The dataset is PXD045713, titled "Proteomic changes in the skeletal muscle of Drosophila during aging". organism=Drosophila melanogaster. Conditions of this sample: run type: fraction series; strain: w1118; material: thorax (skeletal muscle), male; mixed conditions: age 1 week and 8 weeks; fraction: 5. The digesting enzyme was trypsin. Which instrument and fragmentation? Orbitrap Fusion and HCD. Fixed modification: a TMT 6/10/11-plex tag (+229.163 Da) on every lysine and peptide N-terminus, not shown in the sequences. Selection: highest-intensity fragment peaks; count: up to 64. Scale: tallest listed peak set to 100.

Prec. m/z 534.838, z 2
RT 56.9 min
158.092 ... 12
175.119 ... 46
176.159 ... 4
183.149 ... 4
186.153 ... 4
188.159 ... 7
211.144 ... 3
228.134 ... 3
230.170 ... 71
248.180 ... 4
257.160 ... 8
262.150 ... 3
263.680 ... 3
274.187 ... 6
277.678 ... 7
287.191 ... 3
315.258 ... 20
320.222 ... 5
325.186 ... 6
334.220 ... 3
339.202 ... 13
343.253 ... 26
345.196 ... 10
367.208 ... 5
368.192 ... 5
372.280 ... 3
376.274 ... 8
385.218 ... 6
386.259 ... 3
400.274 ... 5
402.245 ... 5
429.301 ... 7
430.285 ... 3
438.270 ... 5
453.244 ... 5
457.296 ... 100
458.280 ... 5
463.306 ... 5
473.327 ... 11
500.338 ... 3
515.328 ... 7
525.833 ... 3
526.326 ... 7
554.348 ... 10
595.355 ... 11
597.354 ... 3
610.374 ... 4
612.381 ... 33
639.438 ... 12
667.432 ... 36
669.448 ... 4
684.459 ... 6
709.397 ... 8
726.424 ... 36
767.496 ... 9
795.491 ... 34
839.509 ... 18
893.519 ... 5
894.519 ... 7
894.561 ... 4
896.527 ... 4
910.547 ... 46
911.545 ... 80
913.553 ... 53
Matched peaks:
158.092: y1-NH3+
175.119: y1+
183.149: internal PL-CO
211.144: internal PL
228.134: internal QV
230.170: cleaved tag
257.160: y2-NH3+
274.187: y2+
315.258: a1+
325.186: internal NPL
339.202: internal PLQ
343.253: b1+
385.218: y3-NH3+
402.245: y3+
429.301: a2+
438.270: internal PLQV
453.244: internal NPLQ
457.296: b2+
515.328: y4+
525.833: p-H2O++
526.326: p-NH3++
554.348: b3+
595.355: y5-NH3+
612.381: y5+
639.438: a4+
667.432: b4+
709.397: y6-NH3+
726.424: y6+
767.496: a5+
795.491: b5+
894.561: b6+
Best candidate: LNPLQVR (99%)
Monoisotopic mass: 1067.6654 Da; Cleavages seen: 6 of 6; Order not shown by the fragments: none